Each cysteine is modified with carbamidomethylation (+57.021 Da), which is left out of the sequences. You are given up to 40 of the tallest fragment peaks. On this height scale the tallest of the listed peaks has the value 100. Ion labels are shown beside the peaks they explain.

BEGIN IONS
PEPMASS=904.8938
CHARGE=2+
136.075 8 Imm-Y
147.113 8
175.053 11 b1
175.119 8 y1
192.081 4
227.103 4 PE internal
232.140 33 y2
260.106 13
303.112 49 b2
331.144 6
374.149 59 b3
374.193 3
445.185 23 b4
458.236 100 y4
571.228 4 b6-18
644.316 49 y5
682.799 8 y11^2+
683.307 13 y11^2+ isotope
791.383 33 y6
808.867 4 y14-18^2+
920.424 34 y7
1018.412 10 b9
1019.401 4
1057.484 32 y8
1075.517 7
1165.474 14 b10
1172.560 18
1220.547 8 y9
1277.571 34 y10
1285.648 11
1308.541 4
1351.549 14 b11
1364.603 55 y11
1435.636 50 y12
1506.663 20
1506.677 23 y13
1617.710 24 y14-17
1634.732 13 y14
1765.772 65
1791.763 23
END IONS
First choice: (carb)-MQAASGYHEFWPEGR, probability 90%
Precursor error: -0.3 ppm
Bond coverage: 13 of 14
Taxon: Nematostella vectensis
Residues the ladder does not order: P12-E13

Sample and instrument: Material from Nematostella vectensis was analysed. The protease here was trypsin. The instrument used was Q Exactive. The software merged each recognised isotope cluster into one peak at charge 1.